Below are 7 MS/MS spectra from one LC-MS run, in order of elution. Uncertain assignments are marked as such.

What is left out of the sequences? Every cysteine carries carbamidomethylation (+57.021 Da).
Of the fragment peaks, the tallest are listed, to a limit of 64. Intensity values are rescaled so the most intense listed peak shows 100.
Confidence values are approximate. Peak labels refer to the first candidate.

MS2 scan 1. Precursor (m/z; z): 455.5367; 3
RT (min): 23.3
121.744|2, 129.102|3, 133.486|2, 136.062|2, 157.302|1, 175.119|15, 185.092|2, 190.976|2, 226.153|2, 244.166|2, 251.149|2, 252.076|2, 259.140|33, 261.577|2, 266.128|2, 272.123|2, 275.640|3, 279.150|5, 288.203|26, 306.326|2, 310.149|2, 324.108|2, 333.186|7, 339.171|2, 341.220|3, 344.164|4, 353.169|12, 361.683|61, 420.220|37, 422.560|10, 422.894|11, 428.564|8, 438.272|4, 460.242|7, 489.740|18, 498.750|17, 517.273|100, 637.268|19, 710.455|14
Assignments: 175.119 y1, 333.186 y3, 420.220 y4, 517.273 y5, 259.140 y5^2, 310.149 b3, 637.268 b7-H3PO4, 185.092 PS internal, 272.123 PSS internal
First choice: ATHGSNS(+79.97)LPSSAR
Probability: 0.50
Not ruled out: ATHGS(+79.97)NSLPSSAR (confidence 0.45)
The doubt is over which residue is modified.

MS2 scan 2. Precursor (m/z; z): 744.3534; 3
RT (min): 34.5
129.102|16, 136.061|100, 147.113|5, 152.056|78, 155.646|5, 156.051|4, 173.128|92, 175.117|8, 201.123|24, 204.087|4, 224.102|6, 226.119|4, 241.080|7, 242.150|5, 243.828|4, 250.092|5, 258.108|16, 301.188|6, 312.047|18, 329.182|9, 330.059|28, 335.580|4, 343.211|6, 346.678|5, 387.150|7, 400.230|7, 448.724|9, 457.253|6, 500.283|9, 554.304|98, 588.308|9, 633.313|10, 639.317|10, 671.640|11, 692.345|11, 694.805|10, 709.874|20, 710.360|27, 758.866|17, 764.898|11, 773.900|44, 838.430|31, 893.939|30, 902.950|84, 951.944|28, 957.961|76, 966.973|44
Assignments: 175.117 y1, 343.211 y3, 400.230 y4, 457.253 y5, 554.304 y6, 758.866 y15^2, 951.944 y18^2, 201.123 b2, 329.182 b3, 710.360 y8-H3PO4, 588.308 y13-H3PO4^2, 709.874 y15-H3PO4^2, 773.900 y16-H3PO4^2, 838.430 y17-H3PO4^2, 902.950 y18-H3PO4^2, 966.973 y19-H3PO4^2, 173.128 a2, 301.188 a3, 226.119 GPA internal, 242.150 LQ internal, 258.108 QE internal, 387.150 QEE internal
First choice: SLQEEQSRPPTAVSS(+79.97)PGGPAR
Probability: 0.65
Not ruled out: SLQEEQSRPPTAVS(+79.97)SPGGPAR (confidence 0.35)
The doubt is over which residue is modified.

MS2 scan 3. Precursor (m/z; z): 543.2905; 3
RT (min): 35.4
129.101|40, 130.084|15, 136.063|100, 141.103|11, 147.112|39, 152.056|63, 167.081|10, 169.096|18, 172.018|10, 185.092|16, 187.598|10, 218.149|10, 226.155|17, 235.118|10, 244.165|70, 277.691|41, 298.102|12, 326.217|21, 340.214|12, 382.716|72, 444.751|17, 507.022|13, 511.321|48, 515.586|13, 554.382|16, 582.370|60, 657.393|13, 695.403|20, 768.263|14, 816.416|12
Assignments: 147.112 y1, 244.165 y2, 511.321 y5, 695.403 y7, 582.370 b5, 340.214 b6^2, 129.101 y1-H2O, 130.084 y1-NH3, 226.155 y2-H2O, 382.716 y8-H3PO4^2, 167.081 PS-H2O internal, 185.092 PS internal
First choice: KRPSLPSS(+79.97)PSPGLPK
Probability: 0.80
Not ruled out: KRPSLPS(+79.97)SPSPGLPK (confidence 0.15)
The doubt is over which residue is modified.

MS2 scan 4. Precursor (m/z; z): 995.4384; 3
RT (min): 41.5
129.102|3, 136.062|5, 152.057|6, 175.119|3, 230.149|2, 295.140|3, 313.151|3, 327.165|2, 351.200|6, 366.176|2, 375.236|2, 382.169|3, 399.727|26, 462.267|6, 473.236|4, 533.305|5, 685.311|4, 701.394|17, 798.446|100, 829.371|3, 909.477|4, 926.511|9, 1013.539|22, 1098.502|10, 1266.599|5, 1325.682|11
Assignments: 175.119 y1, 375.236 y3, 462.267 y4, 533.305 y5, 701.394 y7, 351.200 y7^2, 798.446 y8, 399.727 y8^2, 926.511 y9, 1013.539 y10, 1325.682 y13, 230.149 b2, 473.236 b4, 685.311 b6, 829.371 b8, 909.477 y9-NH3, 327.165 b3-H2O, 1098.502 b11-H3PO4, 1266.599 b13-H3PO4, 295.140 PSQ-H2O internal, 313.151 PSQ internal
First choice: TKDQPDGSSLS(+79.97)PAQS(+79.97)PSQSQPPAASSLR
Probability: 0.70
Not ruled out: TKDQPDGSS(+79.97)LSPAQS(+79.97)PSQSQPPAASSLR (confidence 0.20)
The doubt is over which residue is modified.

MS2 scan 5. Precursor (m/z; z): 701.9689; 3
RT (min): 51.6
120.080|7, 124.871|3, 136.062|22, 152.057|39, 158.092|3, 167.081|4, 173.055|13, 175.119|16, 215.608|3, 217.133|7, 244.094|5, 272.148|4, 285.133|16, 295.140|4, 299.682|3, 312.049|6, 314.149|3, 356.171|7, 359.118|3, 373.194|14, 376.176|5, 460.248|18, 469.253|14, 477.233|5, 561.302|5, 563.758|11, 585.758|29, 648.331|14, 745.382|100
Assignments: 175.119 y1, 460.248 y4, 561.302 y5, 648.331 y6, 745.382 y7, 373.194 y7^2, 285.133 b2, 356.171 b3, 469.253 b4, 158.092 y1-NH3, 272.148 y5-H2O^2, 120.080 F immonium
First choice: FHALSS(+79.97)PQS(+79.97)PFPSTPTSR
Probability: 0.65
Not ruled out: FHALS(+79.97)SPQS(+79.97)PFPSTPTSR (confidence 0.20); something else (confidence 0.15)
The doubt is over which residue is modified.

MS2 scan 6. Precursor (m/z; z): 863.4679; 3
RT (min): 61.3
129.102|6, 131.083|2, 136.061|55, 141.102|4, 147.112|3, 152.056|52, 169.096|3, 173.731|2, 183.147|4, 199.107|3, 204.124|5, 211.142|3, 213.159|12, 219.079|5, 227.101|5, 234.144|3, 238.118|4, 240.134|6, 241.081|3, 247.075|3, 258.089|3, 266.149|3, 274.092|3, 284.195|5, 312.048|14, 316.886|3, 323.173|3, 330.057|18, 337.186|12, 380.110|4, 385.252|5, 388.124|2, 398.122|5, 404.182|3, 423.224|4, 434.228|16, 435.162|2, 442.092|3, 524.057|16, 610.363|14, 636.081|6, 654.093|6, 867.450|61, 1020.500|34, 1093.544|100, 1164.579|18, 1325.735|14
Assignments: 385.252 y3, 610.363 y5, 867.450 y7, 434.228 y7^2, 1093.544 y9, 1164.579 y10, 213.159 b2, 284.195 b3, 1325.735 b14, 141.102 AP-CO internal, 169.096 AP internal, 183.147 PL-CO internal, 199.107 PE-CO internal, 211.142 PL internal, 227.101 PE internal, 258.089 PC internal, 323.173 PQP internal, 423.224 PLPD internal
First choice: VLAPLPDPGPPSLAVAPEPCPQPLR
Probability: 0.90
PTMs: only the fixed ones | Molecular formula: C118H190N30O33S | Monoisotopic mass: 2587.3832 Da | Order not shown by the fragments: V1-L2, P4-A14, P17-E18, P19-C20, P21-Q22, P23-R25

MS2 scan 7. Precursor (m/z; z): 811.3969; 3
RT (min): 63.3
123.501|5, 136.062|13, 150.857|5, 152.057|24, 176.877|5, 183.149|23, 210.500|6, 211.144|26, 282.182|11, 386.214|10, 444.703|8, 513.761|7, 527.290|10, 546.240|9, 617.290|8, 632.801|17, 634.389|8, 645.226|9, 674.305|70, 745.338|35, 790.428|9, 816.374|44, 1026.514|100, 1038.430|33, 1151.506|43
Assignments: 386.214 y4, 546.240 y5, 617.290 y6, 674.305 y7, 745.338 y8, 816.374 y9, 1026.514 y11, 513.761 y11^2, 1038.430 b11, 1151.506 b12, 183.149 PL-CO internal, 211.144 PL internal, 282.182 PAL internal, 645.226 PPGS(+79.97)PE internal
First choice: GAPPGS(+79.97)PEPPALLAAPLAAGACPGGR
Probability: 0.90
PTMs: phosphorylation on S6 | Molecular formula: C103H167N30O34PS | Monoisotopic mass: 2431.1719 Da | Order not shown by the fragments: G1-A11, L13-A15, P16-L17, P23-R26

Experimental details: Organism(s): Homo sapiens. Proteins were subjected to digestion with trypsin. Instrument | Q Exactive Plus.